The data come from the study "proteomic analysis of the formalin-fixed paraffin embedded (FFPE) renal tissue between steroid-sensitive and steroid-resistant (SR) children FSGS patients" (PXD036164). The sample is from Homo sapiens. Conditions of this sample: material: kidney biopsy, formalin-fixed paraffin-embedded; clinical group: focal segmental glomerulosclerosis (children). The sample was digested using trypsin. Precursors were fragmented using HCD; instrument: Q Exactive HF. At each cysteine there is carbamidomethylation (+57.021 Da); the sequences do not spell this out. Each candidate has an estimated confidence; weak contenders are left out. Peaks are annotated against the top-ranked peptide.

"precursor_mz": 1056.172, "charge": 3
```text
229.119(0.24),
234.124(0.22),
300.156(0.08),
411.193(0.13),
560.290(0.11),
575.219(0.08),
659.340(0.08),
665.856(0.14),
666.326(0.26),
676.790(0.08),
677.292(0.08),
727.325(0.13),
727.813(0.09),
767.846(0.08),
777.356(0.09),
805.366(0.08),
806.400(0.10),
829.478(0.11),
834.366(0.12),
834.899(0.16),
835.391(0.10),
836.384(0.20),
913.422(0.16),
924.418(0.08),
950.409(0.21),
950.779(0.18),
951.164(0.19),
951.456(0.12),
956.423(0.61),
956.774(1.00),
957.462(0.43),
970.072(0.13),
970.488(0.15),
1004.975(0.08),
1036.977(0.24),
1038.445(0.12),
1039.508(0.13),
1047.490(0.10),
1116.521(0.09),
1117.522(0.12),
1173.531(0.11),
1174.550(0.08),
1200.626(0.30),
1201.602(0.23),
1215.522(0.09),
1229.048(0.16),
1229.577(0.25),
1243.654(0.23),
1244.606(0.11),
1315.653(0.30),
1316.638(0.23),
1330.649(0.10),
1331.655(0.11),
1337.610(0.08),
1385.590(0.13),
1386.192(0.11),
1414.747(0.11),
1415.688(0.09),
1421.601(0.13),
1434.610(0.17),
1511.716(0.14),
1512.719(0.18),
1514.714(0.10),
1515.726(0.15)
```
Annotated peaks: 229.119: b2+, 300.156: b3+, 560.290: y4+, 1200.626: y10+, 1315.653: y11+, 1515.726: y13+
Putative IDs:
- DLAPPSEPSESFQEHTVDGENQIVFTHR (uncertain)
Neutral mass: 3165.494 Da